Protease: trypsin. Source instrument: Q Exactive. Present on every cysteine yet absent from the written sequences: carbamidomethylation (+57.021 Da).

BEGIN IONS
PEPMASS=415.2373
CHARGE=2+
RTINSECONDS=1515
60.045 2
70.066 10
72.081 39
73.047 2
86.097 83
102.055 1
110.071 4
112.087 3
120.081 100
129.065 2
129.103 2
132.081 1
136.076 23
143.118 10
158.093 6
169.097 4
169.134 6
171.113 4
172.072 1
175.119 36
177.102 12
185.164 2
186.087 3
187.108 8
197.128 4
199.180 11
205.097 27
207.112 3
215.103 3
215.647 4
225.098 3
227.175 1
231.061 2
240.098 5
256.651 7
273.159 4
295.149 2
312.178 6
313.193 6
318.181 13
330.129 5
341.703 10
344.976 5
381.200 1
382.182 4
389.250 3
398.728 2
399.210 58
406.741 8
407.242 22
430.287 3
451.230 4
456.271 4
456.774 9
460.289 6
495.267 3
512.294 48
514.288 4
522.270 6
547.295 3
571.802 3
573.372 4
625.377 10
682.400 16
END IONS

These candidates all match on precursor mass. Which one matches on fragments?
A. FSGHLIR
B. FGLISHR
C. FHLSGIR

Option B: FGLISHR.

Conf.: 99%
Explained peaks: [(60.045, "immonium S"), (86.097, "immonium L/I"), (110.071, "immonium H"), (112.087, "immonium R-NH3"), (120.081, "immonium F"), (143.118, "internal GL-CO"), (158.093, "y1-NH3"), (171.113, "internal GL"), (175.119, "y1"), (177.102, "a2"), (199.180, "internal LI-CO"), (205.097, "b2"), (225.098, "internal SH"), (227.175, "internal LI"), (256.651, "y4^2"), (295.149, "y2-NH3"), (312.178, "y2"), (313.193, "y5^2"), (318.181, "b3"), (341.703, "y6^2"), (381.200, "y3-H2O"), (382.182, "y3-NH3"), (399.210, "y3"), (495.267, "y4-NH3"), (512.294, "y4"), (625.377, "y5"), (682.400, "y6")]